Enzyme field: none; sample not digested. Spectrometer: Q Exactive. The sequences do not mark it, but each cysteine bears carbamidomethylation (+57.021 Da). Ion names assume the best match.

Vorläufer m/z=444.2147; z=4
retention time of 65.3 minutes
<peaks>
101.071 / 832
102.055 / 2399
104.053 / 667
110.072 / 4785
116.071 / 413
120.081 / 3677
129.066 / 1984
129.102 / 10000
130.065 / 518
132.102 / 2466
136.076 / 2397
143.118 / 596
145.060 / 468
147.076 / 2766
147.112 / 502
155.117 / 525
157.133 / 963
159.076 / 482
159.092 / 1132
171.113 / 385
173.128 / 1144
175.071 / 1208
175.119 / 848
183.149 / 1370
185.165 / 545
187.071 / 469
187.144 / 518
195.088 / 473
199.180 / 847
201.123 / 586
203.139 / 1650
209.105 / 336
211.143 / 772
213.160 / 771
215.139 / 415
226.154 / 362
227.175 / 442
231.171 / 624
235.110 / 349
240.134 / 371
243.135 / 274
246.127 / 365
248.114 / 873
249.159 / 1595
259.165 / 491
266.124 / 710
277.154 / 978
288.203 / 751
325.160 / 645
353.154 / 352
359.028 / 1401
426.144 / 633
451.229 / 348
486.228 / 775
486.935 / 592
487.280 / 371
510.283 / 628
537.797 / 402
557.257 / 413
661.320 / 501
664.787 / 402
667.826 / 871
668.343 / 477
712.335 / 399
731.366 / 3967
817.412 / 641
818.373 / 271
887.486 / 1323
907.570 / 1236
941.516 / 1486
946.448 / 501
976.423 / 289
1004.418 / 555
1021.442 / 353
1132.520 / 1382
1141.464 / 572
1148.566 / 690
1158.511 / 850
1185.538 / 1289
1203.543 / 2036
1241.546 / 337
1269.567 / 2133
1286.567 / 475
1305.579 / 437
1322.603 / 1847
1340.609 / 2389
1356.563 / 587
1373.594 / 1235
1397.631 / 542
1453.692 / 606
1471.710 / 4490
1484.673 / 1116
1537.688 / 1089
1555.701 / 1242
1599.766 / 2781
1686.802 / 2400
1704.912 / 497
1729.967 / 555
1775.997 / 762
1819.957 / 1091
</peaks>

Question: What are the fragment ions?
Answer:
ion	m/z
E immonium	102.06
M immonium	104.05
H immonium	110.07
y1	132.10
a2	147.08
W immonium	159.09
b2	175.07
y2	203.14
internal GAH	266.12
internal SGAH	353.15
y12^2+	667.83
y13-H2O	1453.69
y13	1471.71
y15	1599.77
y16	1686.80

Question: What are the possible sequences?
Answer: SSGAHGEEGSARMWKAL (99%)

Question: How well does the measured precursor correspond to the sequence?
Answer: From the calculated m/z, 444.2139, an error of +1.8 ppm follows.

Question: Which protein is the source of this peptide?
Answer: Cytochrome c oxidase subunit 6A1, mitochondrial (Cox6a1, P43024), residues 27 to 43.

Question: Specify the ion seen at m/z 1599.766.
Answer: m/z 1599.766 is y15: the last 15 residues (GAHGEEGSARMWKAL), charge 1+.